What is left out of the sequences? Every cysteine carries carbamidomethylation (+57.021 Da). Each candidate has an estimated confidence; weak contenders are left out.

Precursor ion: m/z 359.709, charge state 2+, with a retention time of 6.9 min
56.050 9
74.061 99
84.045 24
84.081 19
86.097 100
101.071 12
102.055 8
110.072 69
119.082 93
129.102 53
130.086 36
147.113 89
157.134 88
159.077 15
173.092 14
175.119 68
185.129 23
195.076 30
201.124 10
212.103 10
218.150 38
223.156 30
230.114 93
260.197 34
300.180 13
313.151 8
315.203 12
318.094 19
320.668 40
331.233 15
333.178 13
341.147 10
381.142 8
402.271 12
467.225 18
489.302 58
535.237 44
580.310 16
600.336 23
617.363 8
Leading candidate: TQSAAIK, probability 0.99
Theoretical neutral mass: 717.4021 Da
Matched intensity: 60%
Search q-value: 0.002
Source protein: Transthyretin-like protein 2 (ttr-2, P34500)
Organism: Caenorhabditis elegans
What each peak is: 86.097: immonium L/I; 74.061: a1; 230.114: b2; 147.113: y1; 157.134: int AI-28; 489.302: y5; 129.102: y1-18; 130.086: y1-17; 260.197: y2; 84.045: immonium Q-17; 600.336: y6-17; 185.129: int AI; 84.081: immonium K-17; 159.077: int SA; 331.233: y3; 300.180: y6-18(2+); 402.271: y4; 101.071: immonium Q; 212.103: b2-18; 617.363: y6

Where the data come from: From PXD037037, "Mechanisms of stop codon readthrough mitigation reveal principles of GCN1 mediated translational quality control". The study covers Caenorhabditis elegans and Homo sapiens. The peptides result from digestion with trypsin. Tandem mass spectra were obtained on Q Exactive HF by means of HCD fragmentation.